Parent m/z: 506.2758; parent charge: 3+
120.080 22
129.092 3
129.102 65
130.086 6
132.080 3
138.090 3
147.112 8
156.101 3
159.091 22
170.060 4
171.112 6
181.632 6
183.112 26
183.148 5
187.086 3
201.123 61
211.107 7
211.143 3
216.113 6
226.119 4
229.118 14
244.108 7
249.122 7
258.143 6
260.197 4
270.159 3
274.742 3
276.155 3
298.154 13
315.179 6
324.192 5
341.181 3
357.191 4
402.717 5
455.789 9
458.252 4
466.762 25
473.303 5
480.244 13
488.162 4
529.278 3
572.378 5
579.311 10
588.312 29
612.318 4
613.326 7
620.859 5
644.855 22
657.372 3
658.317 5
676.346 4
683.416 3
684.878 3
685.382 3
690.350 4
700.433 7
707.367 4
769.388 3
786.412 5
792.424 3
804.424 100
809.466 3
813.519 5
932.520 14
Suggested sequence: EVLGWKPQVGFEK
Conf.: 0.99
Also possible: none
Chemical formula: C72H109N17O19 | Precursor error: -2.0 ppm | Explained intensity: 75% | Bonds covered: 9 of 12 | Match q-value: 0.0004 | From protein: GDP-mannose 4,6 dehydratase 2 (MUR1, P93031) | Position in protein: 330-342 | Stretches of unproven order: E1-V2, G4-W5, G10-F11
Peak identities:
imm F 120.080
y1-H2O 129.102
y1-NH3 130.086
y1 147.112
imm W 159.091
int(LG) 171.112
a2 201.123
b2-H2O 211.107
int(GW-CO) 216.113
int(PQ) 226.119
b2 229.118
int(GW) 244.108
y2-H2O 258.143
y2 276.155
int(WK) 315.179
b3-H2O 324.192
int(LGW) 357.191
y7^2 402.717
y8-NH3^2 458.252
y8^2 466.762
y4 480.244
int(PQVGF) 529.278
y5 579.311
y10^2 588.312
y11^2 644.855
int(PQVGFE) 658.317
y12-H2O^2 685.382
y6-NH3 690.350
y6 707.367
y7-H2O 786.412
y7 804.424
y8 932.520

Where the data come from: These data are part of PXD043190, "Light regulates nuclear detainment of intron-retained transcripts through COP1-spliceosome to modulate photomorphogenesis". The sample is from Arabidopsis thaliana. Recorded for this sample: genotype: DCS1 overexpression (YFP tag); treatment: immunoprecipitation bait DCS1 (YFP tag). Proteolysis: trypsin. Fragmentation: HCD; instrument: Orbitrap Fusion.